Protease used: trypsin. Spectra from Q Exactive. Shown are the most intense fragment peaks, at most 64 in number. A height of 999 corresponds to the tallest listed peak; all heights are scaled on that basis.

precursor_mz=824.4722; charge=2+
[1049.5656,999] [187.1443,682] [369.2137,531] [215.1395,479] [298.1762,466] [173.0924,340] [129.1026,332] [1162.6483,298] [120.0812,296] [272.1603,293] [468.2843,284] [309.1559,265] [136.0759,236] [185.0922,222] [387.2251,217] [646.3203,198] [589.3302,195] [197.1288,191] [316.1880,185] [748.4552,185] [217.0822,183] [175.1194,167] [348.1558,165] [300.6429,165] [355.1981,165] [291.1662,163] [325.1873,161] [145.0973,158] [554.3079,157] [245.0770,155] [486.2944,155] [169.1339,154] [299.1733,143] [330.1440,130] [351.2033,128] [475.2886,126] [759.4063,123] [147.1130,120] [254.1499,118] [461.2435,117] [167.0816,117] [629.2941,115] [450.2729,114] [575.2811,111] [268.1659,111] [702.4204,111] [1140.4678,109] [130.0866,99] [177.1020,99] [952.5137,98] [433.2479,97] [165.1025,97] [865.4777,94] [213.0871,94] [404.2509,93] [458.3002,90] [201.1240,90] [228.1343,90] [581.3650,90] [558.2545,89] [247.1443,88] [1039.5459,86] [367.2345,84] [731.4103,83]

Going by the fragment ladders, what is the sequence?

The uncharged mass of the precursor at m/z 824.4722 (2+) is 1646.930 Da.

Take water plus a proton (19.018) as the start and read the y series from the C-terminus:
y1 147.1130: +128.0952 = K
y3 291.1662: +144.0532 = maybe G + S; order not shown
y4 404.2509: +113.0847 = L/I
y5 475.2886: +71.0377 = A
y6 589.3302: +114.0416 = N
y7 702.4204: +113.0902 = L/I
y8 865.4777: +163.0573 = Y
y9 952.5137: +87.0360 = S
y10 1049.5656: +97.0519 = P
y11 1162.6483: +113.0827 = L/I
Mass difference, last y ion to MH+: 485.29 = a gap of unknown composition

From the N-terminus, the b series, with one proton (1.007) as its origin:
b2 215.1395: +214.1322 = maybe L/I + T; order not shown
b3 316.1880: +101.0485 = T
b4 387.2251: +71.0371 = A
b5 486.2944: +99.0693 = V

What the steps support is <gap 214.1322>TAVLPSYLNAL<gap 144.0532>K; they leave the rest open. Each L may be isoleucine.

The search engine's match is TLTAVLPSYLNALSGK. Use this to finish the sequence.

Gap 214.1322 -> TL (214.132)
Gap 144.0532 -> SG (144.053)
Total: 1646.924 Da calculated, 1646.930 Da from the precursor.

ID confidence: 99%
Peak assignments: 129.1026 is y1-H2O, 130.0866 is y1-NH3, 136.0759 is Imm-Y, 145.0973 is internal TA-CO, 147.1130 is y1, 167.0816 is internal PS-H2O, 173.0924 is internal TA, 185.0922 is internal PS, 187.1443 is a2, 197.1288 is b2-H2O, 201.1240 is internal LS, 215.1395 is b2, 228.1343 is internal LN, 254.1499 is internal TAV-H2O, 272.1603 is internal TAV, 291.1662 is y3, 298.1762 is b3-H2O, 299.1733 is internal LNA, 316.1880 is b3, 330.1440 is internal PSY-H2O, 348.1558 is internal PSY, 369.2137 is b4-H2O, 387.2251 is b4, 404.2509 is y4, 433.2479 is y8++, 458.3002 is a5, 461.2435 is internal LPSY, 468.2843 is b5-H2O, 475.2886 is y5, 486.2944 is b5, 575.2811 is internal PSYLN, 581.3650 is b6-H2O, 589.3302 is y6, 646.3203 is internal PSYLNA, 702.4204 is y7, 865.4777 is y8, 952.5137 is y9, 1049.5656 is y10, 1162.6483 is y11